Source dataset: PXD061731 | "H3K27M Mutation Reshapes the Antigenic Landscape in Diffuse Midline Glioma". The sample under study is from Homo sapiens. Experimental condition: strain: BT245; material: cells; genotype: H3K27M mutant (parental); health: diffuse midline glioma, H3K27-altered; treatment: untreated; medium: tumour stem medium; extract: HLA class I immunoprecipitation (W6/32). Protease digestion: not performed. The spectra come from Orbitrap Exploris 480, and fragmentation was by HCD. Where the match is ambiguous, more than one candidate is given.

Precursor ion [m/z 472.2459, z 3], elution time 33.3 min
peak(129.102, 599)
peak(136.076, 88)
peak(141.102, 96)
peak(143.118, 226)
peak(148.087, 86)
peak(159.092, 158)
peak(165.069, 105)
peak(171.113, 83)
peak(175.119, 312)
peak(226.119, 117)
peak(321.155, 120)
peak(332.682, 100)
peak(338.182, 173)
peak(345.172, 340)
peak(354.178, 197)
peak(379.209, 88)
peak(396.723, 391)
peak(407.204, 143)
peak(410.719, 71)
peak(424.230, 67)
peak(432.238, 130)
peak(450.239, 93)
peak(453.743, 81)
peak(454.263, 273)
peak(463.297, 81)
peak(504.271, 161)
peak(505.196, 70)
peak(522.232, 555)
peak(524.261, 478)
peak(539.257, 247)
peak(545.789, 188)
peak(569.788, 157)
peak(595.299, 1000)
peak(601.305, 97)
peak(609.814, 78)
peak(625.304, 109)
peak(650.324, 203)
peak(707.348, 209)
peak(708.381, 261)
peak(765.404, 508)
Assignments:
  175.119 y1
  338.182 y2
  524.261 y3
  595.299 y4
  708.381 y5
  765.404 y6
  407.204 b3
  522.232 b4
  650.324 b5
  707.348 b6
  354.178 b6++
  410.719 b7++
  321.155 y2-NH3
  345.172 b6-H2O++
  379.209 a3
  143.118 int GL-CO
  171.113 int GL
  136.076 immonium Y
  159.092 immonium W
Peptide: RSYDKGLAWYR
Probability correct: 0.99
PTMs: none
Molecular formula: C65H95N19O17
Matched intensity: 61%
Bonds covered: 8 of 10
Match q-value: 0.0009
Measured neutral mass: 1413.716 Da
Stretches of unproven order: R1-Y3